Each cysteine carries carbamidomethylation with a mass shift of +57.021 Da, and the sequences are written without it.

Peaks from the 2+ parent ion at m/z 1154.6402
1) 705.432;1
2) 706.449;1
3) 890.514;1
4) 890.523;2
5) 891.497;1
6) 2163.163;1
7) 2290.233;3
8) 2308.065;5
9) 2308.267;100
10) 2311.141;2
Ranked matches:
#1 VKVQHIANPPADGSSIAYTLVK, probability 60%
Neutral mass: 2307.266 Da
Fragment matches:
m/z 705.432: b(6)
m/z 890.523: b(8)
m/z 2308.267: prec

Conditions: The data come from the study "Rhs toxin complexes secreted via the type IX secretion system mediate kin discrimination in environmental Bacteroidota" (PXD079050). The analysed material came from Chryseobacterium nematophagum. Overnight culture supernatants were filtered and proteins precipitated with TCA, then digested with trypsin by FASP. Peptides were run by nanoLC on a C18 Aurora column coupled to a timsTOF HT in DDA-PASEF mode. Sample details: material: culture supernatant (secreted proteins); genotype: wild type; time: overnight culture; extract: TCA precipitation. The sample was digested using trypsin. For these measurements the instrument was timsTOF HT.